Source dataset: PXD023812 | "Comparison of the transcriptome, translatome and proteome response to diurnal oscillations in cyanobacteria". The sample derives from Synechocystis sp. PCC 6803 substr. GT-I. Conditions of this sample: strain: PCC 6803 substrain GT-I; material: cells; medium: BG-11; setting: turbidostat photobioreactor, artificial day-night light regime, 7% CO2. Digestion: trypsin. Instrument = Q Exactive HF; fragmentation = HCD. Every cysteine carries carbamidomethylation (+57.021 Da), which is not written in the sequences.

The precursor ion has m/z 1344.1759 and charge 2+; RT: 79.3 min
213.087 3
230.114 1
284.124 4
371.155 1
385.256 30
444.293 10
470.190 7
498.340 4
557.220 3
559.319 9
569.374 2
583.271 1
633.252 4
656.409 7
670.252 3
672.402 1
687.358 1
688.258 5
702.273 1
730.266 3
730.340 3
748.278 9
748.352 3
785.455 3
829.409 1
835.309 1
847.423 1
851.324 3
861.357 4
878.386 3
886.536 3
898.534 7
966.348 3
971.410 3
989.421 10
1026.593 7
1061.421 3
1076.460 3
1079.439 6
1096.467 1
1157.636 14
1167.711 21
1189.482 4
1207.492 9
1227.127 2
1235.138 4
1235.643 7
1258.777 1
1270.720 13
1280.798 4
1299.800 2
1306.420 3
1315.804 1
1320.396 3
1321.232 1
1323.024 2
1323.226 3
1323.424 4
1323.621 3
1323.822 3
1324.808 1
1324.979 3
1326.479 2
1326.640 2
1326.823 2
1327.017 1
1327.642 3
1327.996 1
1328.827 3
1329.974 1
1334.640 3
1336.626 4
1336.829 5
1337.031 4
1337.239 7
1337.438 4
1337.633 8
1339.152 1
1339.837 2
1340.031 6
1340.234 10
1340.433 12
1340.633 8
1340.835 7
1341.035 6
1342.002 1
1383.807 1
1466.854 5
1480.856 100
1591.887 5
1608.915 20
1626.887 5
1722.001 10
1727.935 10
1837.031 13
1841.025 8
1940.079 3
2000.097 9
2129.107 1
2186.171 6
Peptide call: MSPDAGEYDLQPILMQLESAIPLR (confidence 99%)
PTMs: none; Chemical formula: C118H191N29O38S2; Calculated mass: 2686.3346 Da; Share of listed intensity explained: 54%; Bond coverage: 17 of 23; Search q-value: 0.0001; Protein: Sll5033 protein (sll5033, Q6ZEU7); Order not fixed by the main ion series: M1-S2, P3-A5, G6-E7, P22-R24
Explained peaks: 385.256 y3 | 498.340 y4 | 569.374 y5 | 656.409 y6 | 785.455 y7 | 898.534 y8 | 1026.593 y9 | 1157.636 y10 | 1270.720 y11 | 1383.807 y12 | 1480.856 y13 | 1608.915 y14 | 1722.001 y15 | 1837.031 y16 | 2000.097 y17 | 2186.171 y19 | 1235.138 y22++ | 688.258 b7 | 851.324 b8 | 966.348 b9 | 1079.439 b10 | 1207.492 b11 | 1591.887 y14-NH3 | 670.252 b7-H2O | 1061.421 b10-H2O | 1189.482 b11-H2O | 213.087 PD internal | 284.124 PDA internal | 371.155 SPDA internal | 470.190 PDAGE internal | 633.252 PDAGEY internal | 1235.643 y22++ iso1